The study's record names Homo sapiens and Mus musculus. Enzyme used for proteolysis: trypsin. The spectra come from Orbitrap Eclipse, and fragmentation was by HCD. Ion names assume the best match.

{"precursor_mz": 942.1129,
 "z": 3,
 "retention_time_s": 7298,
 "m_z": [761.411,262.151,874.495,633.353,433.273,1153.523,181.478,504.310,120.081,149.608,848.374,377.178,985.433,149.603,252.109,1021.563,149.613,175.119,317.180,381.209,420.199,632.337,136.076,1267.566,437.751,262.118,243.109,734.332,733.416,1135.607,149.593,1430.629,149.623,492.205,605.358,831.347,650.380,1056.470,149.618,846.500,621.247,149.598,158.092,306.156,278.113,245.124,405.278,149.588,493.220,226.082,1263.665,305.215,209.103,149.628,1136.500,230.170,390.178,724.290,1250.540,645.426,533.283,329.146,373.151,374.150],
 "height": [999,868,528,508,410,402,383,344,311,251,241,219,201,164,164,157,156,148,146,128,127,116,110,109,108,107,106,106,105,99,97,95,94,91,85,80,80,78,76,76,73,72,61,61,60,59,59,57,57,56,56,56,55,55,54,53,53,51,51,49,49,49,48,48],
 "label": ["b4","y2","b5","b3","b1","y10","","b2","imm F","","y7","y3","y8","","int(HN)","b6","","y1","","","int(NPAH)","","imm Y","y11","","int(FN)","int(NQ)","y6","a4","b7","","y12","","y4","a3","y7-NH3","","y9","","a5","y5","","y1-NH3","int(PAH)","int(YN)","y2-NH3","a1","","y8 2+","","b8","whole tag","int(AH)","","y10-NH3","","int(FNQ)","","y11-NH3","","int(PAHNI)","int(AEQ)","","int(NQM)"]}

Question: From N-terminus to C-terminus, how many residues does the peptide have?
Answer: Number of residues: 21.

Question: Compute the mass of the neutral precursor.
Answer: Using (m/z − 1.00728) × 3, the mass is 2823.317 Da.

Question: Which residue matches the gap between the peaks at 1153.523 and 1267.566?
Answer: The gap comes to 114.043. The residue that fits is asparagine (N), residue mass 114.043.

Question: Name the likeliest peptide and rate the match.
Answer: [+304.2071]-QAEQLFNQMYNPAHNIEDDSR [0.99]

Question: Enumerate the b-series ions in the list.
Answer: b1, b2, b3, b4, b5, b6, b7 and b8.

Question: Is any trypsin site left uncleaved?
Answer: None were missed.